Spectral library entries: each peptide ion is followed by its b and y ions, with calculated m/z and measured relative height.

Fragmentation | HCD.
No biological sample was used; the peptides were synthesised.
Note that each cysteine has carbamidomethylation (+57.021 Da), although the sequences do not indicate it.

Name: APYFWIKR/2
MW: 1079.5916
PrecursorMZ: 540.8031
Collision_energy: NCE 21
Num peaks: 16
169.097 22 b2
175.119 13 y1
303.214 5 y2
332.160 14 b3
375.227 2 y5²⁺
416.298 8 y3
456.758 51 y6²⁺
479.229 9 b4
505.285 100 y7²⁺
602.377 23 y4
665.308 5 b5
749.446 21 y5
778.392 4 b6
906.487 3 b7
912.509 25 y6
1009.562 2 y7

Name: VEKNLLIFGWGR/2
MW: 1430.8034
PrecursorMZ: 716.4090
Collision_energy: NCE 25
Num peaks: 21
175.119 2 y1
229.118 10 b2
232.140 9 y2
357.213 9 b3
418.220 5 y3
471.256 16 b4
475.241 25 y4
584.340 24 b5
602.353 100 y10²⁺
622.310 52 y5
666.875 19 y11²⁺
697.424 25 b6
735.394 53 y6
810.508 22 b7
848.478 57 y7
957.577 13 b8
961.562 26 y8
1014.598 3 b9
1075.605 55 y9
1200.678 5 b10
1203.700 11 y10

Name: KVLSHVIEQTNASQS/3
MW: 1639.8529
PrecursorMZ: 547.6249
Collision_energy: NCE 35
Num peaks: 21
106.050 100 y1
228.171 15 b2
234.108 65 y2
283.176 38 b5²⁺
321.140 12 y3
332.711 38 b6²⁺
341.255 15 b3
389.253 28 b7²⁺
428.287 7 b4
453.774 58 b8²⁺
517.803 95 b9²⁺
565.346 67 b5
568.327 55 b10²⁺
625.349 67 b11²⁺
660.867 42 b12²⁺
664.414 53 b6
704.383 5 b13²⁺
777.498 32 b7
906.541 28 b8
1034.599 15 b9
1135.647 5 b10

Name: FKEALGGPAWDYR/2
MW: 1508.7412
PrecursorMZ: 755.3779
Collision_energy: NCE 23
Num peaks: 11
276.171 33 b2
338.182 100 y2
405.213 17 b3
589.334 50 b5
807.378 17 y6
864.400 33 y7
921.421 100 y8
1034.505 33 y9
1105.542 33 y10
1172.573 50 b11
1234.585 33 y11